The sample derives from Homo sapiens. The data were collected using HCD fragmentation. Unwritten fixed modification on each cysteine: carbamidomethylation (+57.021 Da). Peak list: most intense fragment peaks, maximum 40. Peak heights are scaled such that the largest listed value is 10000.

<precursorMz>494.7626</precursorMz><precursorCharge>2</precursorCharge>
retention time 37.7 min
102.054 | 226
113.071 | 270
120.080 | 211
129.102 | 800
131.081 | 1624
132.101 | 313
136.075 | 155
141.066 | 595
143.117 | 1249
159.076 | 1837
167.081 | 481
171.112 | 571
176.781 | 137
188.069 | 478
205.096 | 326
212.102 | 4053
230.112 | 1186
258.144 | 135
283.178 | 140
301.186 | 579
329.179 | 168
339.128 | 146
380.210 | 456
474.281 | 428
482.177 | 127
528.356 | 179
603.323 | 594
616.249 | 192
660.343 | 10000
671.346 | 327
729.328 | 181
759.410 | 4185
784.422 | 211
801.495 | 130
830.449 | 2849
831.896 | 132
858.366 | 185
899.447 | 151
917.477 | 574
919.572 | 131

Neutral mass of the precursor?
The neutral mass is 987.511 Da, from (m/z − 1.00728) × 2.

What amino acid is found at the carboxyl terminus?
Tryptophan, W.

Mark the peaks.
205.10  y1 +W
474.28  y3 +RL
603.32  y4 +E
660.34  y5 +G
759.41  y6 +V
380.21  y6²⁺
830.45  y7 +A
917.48  y8 +S
159.08  b2 +AS
230.11  b3 +A
329.18  b4 +V
671.35  b7 +GER
784.42  b8 +L
141.07  b2-H2O
212.10  b3-H2O
131.08  a2
301.19  a4
143.12  int(AV-CO)
171.11  int(AV)
258.14  int(SAV)
102.05  Imm-E

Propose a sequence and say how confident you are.
ASAVGERLW 99%